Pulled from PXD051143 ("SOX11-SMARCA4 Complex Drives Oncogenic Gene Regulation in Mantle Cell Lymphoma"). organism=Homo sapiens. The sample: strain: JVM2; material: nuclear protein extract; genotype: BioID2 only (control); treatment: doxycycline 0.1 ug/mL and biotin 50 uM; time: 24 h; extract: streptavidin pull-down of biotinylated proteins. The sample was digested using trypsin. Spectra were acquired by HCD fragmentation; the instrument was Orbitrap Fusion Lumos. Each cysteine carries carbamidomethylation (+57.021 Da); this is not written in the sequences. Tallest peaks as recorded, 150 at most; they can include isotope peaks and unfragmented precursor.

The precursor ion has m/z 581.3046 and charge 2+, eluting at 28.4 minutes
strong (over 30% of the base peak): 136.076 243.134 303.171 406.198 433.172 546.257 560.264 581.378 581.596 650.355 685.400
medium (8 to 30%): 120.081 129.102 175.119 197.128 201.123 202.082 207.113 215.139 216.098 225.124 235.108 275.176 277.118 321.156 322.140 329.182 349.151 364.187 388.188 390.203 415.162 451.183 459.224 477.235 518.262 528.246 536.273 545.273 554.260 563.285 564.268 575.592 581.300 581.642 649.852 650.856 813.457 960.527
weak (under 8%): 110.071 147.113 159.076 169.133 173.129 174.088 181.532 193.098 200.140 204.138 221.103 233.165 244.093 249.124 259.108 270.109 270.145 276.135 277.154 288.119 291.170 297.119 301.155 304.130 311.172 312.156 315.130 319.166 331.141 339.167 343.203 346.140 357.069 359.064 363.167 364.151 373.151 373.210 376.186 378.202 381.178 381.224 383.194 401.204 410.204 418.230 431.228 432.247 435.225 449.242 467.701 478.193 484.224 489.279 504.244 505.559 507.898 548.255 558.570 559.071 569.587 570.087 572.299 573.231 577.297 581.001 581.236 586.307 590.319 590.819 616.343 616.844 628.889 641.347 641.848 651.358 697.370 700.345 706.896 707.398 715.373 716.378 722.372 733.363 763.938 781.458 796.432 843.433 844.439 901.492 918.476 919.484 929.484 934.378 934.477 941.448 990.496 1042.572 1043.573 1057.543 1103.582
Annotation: 175.119 y1 +R | 489.279 y4 +NSL | 685.400 y6 +PV | 343.203 y6(2+) | 813.457 y7 +Q | 960.527 y8 +F | 202.082 b2 +NS | 349.151 b3 +F | 796.432 y7-NH3 | 331.141 b3-H2O | 174.088 a2 | 321.156 a3 | 572.299 precursor-H2O(2+) | 120.081 immonium F
Possible peptides:
1) NSFQPVNSLR | 99%
Elemental formula: C50H80N16O16 | Matched intensity: 15% | Cleavages seen: 5 of 9 | Protein: RNA-binding protein 5 (RBM5, P52756) | Species: Homo sapiens | Observed mass: 1160.595 Da